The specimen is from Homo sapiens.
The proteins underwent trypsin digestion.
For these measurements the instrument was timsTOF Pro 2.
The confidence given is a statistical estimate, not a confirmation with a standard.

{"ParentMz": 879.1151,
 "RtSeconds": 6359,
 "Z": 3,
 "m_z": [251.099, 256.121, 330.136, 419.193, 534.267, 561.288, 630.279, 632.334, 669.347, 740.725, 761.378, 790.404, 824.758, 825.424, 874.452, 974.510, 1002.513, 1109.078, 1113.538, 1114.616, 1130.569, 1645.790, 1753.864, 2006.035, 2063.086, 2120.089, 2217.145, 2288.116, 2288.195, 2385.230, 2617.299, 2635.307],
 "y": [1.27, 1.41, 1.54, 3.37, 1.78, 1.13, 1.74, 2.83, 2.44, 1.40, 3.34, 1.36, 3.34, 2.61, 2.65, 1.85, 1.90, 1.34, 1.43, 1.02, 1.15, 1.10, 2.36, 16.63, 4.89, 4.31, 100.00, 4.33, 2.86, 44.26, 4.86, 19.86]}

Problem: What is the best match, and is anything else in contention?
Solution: YSPAPGGPPGAPTELLQQLEAEEKR (0.99)

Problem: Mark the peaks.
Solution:
- y21+, 2217.145
- y23+, 2385.230
- y18+, 2006.035
- y19+, 2063.086
- y20+, 2120.089
- b4+, 419.193
- y6+, 761.378
- y24+++, 824.758
- y22+, 2288.195
- y5+, 632.334
- y7+, 874.452
- y8+, 1002.513
- b7+, 630.279
- y9-NH3+, 1113.538
- y21++, 1109.078
- b2+, 251.099
- y9+, 1130.569
- y4+, 561.288